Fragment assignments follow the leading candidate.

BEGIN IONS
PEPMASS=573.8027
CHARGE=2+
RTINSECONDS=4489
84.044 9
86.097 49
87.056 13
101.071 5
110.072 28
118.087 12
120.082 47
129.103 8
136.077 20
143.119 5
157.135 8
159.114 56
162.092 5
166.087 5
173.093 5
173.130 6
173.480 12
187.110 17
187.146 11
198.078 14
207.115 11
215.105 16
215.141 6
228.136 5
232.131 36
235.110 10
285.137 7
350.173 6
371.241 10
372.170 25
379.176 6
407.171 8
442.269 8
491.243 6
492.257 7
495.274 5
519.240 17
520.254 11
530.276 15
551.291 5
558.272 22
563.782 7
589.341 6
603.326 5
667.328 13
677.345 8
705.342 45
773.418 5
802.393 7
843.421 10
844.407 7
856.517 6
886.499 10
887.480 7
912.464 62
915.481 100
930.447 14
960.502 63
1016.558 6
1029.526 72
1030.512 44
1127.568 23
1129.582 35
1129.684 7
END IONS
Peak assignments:
L/I immonium 86.097
N immonium 87.056
H immonium 110.072
y1 118.087
F immonium 120.082
Y immonium 136.077
a2 159.114
b2 187.110
int(YA-CO) 207.115
y2-NH3 215.105
int(IN) 228.136
y2 232.131
int(YA) 235.110
int(HF) 285.137
b3 350.173
int(YAH) 372.170
y4 442.269
int(HFPI) 495.274
int(YAHF) 519.240
a5 530.276
b5 558.272
y5 589.341
a6 677.345
b6 705.342
b7 802.393
a8 887.480
b8 915.481
y8 960.502
b9 1029.526
Proposed peptide: SVYAHFPINV - 0.99
Molecular formula: C55H79N13O14
Calculated monoisotopic mass: 1145.5869 Da
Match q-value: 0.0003

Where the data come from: Origin (species): Homo sapiens. The study characterises the HLA class I immunopeptidome of an Ewing sarcoma cell line expressing HLA-A*02:01 to find presented epitopes of the tumour-associated antigen LOXHD1. Cells were analysed before and after interferon gamma exposure, and the eluted peptides were fractionated into pools before LC-MS. Sample conditions: run type: fraction series; strain: SK-N-MC expressing HLA-A*02:01; material: cells; health: Ewing sarcoma; treatment: untreated; extract: HLA class I peptides (bb7.2 immunoprecipitation); fraction: 6. Prep note: protease digestion skipped. Spectra from Orbitrap Fusion.